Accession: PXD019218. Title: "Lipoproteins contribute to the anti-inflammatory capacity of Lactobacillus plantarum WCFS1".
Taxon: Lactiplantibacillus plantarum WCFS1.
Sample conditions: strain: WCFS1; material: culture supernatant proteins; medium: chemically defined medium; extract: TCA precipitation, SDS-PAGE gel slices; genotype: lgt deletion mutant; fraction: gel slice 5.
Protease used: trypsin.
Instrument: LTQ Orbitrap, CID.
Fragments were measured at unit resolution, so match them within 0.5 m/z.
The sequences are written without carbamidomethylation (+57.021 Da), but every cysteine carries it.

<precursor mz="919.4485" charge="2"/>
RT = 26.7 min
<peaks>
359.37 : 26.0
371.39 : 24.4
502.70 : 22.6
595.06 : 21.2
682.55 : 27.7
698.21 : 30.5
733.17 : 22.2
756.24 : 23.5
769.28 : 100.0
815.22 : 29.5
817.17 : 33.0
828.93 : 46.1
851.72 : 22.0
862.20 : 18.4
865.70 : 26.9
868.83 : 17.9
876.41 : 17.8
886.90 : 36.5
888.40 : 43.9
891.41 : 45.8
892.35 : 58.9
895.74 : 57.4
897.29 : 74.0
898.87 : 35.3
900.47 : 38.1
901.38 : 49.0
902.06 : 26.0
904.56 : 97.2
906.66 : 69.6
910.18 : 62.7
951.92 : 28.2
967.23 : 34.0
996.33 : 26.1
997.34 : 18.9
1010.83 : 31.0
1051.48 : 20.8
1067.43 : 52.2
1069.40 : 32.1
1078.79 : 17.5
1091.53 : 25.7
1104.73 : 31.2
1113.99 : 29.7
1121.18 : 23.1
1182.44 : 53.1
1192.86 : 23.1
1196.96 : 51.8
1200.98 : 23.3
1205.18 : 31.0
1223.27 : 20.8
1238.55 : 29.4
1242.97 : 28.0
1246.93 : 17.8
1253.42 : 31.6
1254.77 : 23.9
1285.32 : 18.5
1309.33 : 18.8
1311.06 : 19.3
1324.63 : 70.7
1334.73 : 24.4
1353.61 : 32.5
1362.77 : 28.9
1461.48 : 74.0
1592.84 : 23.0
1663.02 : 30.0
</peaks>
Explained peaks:
595.06: y_5
769.28: y_7
897.29: y_8
910.18: parent-H2O++
996.33: y_9
997.34: y_9 isotope
1051.48: b_11-H2O
1067.43: y_10
1069.40: b_11
1182.44: y_11
1253.42: y_12
1324.63: y_13
1461.48: b_15
Peptide matches:
  IETAVAADAVQSSAM[+15.9949]MAR (prob. 0.60)
  IETAVAADAVQSSAMM[+15.9949]AR (prob. 0.35)
Source protein: Cell wall hydrolase/muramidase (acm2, F9URD9) | Location: 219-236 | Observed mass: 1836.882 Da